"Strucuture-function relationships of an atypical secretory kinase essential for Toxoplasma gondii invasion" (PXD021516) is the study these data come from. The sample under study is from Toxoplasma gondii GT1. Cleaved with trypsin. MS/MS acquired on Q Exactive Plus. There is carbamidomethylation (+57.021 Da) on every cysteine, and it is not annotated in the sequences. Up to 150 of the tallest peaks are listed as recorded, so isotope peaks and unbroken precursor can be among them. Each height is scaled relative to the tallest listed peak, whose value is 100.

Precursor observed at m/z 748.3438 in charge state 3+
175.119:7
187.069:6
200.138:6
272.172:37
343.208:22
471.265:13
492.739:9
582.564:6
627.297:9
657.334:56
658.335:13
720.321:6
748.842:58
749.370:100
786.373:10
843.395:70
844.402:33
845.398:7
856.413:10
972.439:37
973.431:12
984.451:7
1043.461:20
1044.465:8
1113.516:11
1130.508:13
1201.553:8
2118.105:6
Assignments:
* 175.12 = y1+
* 272.17 = y2+
* 343.21 = y3+
* 471.27 = y4+
* 657.33 = y6+
* 786.37 = y7+
* 843.40 = y8+
* 972.44 = y9+
* 1043.46 = y10+
* 1130.51 = y11+
* 200.14 = b2+
* 856.41 = b10+
* 492.74 = b11++
* 1113.52 = b12+
* 627.30 = b14-H2O++
* 720.32 = b16-H2O++
* 187.07 = int GE
* 658.34 = y6+ iso1
* 844.40 = y8+ iso1
* 845.40 = y8+ iso2
* 1044.47 = y10+ iso1
Best candidate: KAPGTGESGAQESAEGEGEQAPR
Est. probability: 99%
Modifications: none; Molecular formula: C89H143N29O39; Calculated mass: 2242.0098 Da; Precursor error: -0.1 ppm; Explained intensity: 67%; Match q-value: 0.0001; From protein: Transcription initiation factor TFIID subunit TAF5 (TGGT1_318260, S7UKI4); Protein positions: 715-737; Observed mass: 2242.010 Da